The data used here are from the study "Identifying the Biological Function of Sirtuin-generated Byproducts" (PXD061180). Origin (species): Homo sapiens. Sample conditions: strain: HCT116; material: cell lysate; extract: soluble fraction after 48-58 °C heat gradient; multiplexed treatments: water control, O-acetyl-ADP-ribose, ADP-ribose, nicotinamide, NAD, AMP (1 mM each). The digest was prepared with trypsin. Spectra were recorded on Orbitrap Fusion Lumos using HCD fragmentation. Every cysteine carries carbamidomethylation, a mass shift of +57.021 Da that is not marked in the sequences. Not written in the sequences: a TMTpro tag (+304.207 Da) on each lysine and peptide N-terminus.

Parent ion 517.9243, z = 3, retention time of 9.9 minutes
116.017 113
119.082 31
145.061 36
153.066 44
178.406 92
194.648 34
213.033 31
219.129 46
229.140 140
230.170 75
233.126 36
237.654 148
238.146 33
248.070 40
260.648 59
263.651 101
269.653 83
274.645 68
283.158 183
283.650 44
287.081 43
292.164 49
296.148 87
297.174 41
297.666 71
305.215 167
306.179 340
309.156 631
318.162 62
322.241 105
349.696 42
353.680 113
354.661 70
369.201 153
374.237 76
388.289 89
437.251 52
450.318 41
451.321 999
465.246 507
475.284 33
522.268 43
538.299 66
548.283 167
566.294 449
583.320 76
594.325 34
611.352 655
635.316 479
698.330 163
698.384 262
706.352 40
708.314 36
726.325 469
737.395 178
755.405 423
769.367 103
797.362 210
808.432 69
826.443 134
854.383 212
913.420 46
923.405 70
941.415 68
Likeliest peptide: CTCAGSCK [99%]
Modified residues: only the fixed ones | Molecular formula: C49[13C]14H108N14[15N]4O20S3 | Theoretical neutral mass: 1550.7501 Da | Precursor mass error: +0.7 ppm | Explained intensity: 64% | Backbone bonds with an ion: 7 of 7 | Neutral mass: 1550.751 Da | Cleavage: one end was not made by the enzyme | Residues whose order the peaks leave open: none
Peaks accounted for:
116.017 113 unknown
119.082 31 unknown
145.061 36 internal GS
153.066 44 unknown
178.406 92 unknown
194.648 34 unknown
213.033 31 unknown
219.129 46 unknown
229.140 140 unknown
230.170 75 unknown
233.126 36 unknown
237.654 148 unknown
238.146 33 unknown
248.070 40 internal SC
260.648 59 unknown
263.651 101 unknown
269.653 83 unknown
274.645 68 unknown
283.158 183 unknown
283.650 44 unknown
287.081 43 unknown
292.164 49 unknown
296.148 87 unknown
297.174 41 unknown
297.666 71 y2-17(2+)
305.215 167 tag ion
306.179 340 y2(2+)
309.156 631 unknown
318.162 62 unknown
322.241 105 unknown
349.696 42 y3(2+)
353.680 113 unknown
354.661 70 unknown
369.201 153 y4-18(2+)
374.237 76 unknown
388.289 89 unknown
437.251 52 a1
450.318 41 unknown
451.321 999 y1
465.246 507 b1
475.284 33 unknown
522.268 43 unknown
538.299 66 a2
548.283 167 b2-18
566.294 449 b2
583.320 76 unknown
594.325 34 y2-17
611.352 655 y2
635.316 479 unknown
698.330 163 a3
698.384 262 y3
706.352 40 unknown
708.314 36 b3-18
726.325 469 b3
737.395 178 y4-18
755.405 423 y4
769.367 103 a4
797.362 210 b4
808.432 69 y5-18
826.443 134 y5
854.383 212 b5
913.420 46 a6
923.405 70 b6-18
941.415 68 b6